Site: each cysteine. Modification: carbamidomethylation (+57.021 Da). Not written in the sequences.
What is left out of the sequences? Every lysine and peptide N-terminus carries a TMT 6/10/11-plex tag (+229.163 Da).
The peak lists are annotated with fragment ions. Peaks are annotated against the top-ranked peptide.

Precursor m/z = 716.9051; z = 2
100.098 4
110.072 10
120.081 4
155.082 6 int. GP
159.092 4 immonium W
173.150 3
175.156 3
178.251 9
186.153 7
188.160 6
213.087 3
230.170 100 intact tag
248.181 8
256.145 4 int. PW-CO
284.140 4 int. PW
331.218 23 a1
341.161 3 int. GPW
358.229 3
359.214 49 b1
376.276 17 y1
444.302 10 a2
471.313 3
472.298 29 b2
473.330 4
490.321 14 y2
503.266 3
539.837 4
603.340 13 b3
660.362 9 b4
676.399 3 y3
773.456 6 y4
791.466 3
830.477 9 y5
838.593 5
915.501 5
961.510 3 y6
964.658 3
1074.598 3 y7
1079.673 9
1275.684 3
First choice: ELMGPWNK
Chance of being right: 99%
Mods: only the fixed ones
Error: +0.5 ppm
Intensity explained: 75%
Cleavages seen: 7 of 7
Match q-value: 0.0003
Source protein: Plasminogen activator inhibitor 1 (SERPINE1, P05121)
Observed mass: 1431.796 Da
Residues whose order the peaks leave open: none

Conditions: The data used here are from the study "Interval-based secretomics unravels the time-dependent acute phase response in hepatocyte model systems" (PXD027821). The biological source of the sample is Homo sapiens. Conditions of this sample: material: secretome (cell culture supernatant). Protein cleavage by trypsin. Data acquired on Q Exactive.